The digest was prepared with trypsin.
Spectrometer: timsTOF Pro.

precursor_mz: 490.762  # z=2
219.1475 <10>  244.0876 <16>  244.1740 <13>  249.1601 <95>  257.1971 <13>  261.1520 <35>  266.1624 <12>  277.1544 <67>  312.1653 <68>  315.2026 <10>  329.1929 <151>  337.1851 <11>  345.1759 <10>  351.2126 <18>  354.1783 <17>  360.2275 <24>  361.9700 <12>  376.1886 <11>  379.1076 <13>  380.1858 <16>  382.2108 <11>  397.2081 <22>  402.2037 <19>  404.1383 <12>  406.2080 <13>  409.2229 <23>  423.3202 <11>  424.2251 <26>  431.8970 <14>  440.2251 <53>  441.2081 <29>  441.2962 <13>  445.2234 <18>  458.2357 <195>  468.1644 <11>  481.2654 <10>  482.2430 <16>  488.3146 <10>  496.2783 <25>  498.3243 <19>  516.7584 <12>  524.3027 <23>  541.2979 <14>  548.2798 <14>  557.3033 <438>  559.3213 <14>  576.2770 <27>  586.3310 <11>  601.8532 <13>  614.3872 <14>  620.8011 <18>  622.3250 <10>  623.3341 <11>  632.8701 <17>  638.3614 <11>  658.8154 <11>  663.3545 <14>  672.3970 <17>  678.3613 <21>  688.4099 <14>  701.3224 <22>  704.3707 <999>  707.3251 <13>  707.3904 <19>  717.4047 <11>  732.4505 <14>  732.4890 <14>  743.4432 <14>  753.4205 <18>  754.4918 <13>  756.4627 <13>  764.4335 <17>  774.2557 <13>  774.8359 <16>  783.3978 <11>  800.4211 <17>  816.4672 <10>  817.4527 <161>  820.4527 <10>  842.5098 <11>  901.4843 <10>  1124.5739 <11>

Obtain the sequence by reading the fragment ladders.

Since the precursor at m/z 490.762 has charge 2+, its neutral mass is 979.509 Da.

The y ladder begins at 19.018 (water plus a proton) and is read from the C-terminus:
y(n) 329.1929: +310.1751 = a gap that this step does not resolve
y(n) 458.2357: +129.0428 = E
y(n) 557.3033: +99.0676 = V
y(n) 704.3707: +147.0674 = F
y(n) 817.4527: +113.0820 = L/I
From the final y ion to the full peptide (MH+): 163.06 = Y

Stepping through the b ions from the N-terminus, beginning from a proton (1.007):
b2 277.1544: +276.1471 = a gap that fits L/I + Y (order open)
b3 424.2251: +147.0707 = F

From these steps alone: YLFVE[gap 310.1751]. Mass does not tell L from I, so L stands for either.

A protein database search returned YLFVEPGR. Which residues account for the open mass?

Gap 310.1751 -> PGR (310.175)
Peptide mass: 979.513 Da (calculated).

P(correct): 99%
Annotation:
a2	249.1601
b2	277.1544
y3-NH3	312.1653
y3	329.1929
internal LFV	360.2275
internal FVE	376.1886
b3-H2O	406.2080
b3	424.2251
y4-H2O	440.2251
y4-NH3	441.2081
y4	458.2357
y5	557.3033
y6	704.3707
y7	817.4527